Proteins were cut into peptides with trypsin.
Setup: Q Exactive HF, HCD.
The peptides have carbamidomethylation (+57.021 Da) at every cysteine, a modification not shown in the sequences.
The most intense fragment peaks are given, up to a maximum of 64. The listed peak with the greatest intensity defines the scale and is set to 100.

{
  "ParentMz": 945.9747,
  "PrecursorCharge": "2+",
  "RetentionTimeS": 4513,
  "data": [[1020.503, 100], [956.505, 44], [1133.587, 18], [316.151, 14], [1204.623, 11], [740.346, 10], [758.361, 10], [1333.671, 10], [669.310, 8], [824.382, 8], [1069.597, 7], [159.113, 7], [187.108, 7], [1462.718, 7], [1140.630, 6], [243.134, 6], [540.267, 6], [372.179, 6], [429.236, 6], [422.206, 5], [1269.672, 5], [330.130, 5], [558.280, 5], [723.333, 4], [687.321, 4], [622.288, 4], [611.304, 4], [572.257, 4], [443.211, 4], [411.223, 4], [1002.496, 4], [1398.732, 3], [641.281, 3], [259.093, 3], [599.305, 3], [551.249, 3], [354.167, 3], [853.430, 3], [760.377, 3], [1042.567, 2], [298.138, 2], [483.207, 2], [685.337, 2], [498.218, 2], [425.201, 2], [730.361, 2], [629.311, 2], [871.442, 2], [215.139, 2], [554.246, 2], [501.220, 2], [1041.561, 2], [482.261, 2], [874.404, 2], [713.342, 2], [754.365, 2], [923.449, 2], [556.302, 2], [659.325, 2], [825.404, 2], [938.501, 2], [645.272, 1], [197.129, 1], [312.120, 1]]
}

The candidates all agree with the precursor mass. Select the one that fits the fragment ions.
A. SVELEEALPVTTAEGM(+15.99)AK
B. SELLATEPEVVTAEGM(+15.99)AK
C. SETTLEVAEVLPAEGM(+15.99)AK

Candidate A. Matched b and y ions per candidate: 19 for A, 5 for B and 5 for C.

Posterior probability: 99%
Explained peaks: a2 = 159.113 | b2 = 187.108 | int. PV = 197.129 | int. EL-CO = 215.139 | int. EL = 243.134 | int. EE = 259.093 | b3-H2O = 298.138 | int. EEA-H2O = 312.120 | b3 = 316.151 | int. EEA = 330.130 | int. ELE-H2O = 354.167 | int. ELE = 372.179 | b4-H2O = 411.223 | y4 = 422.206 | b4 = 429.236 | int. LEEA = 443.211 | int. ELEE = 501.220 | b5-H2O = 540.267 | y5 = 551.249 | b5 = 558.280 | int. PVTTAE = 599.305 | y6 = 622.288 | a6 = 659.325 | b6-H2O = 669.310 | b6 = 687.321 | y7 = 723.333 | a7 = 730.361 | b7-H2O = 740.346 | b7 = 758.361 | y8 = 824.382 | b8-H2O = 853.430 | b8 = 871.442 | y9 = 923.449 | y10-CH4SO = 956.505 | y10-H2O = 1002.496 | y10 = 1020.503 | y11-CH4SO = 1069.597 | y11 = 1133.587 | y12-CH4SO = 1140.630 | y12 = 1204.623 | b12 = 1269.672 | y13 = 1333.671 | y14 = 1462.718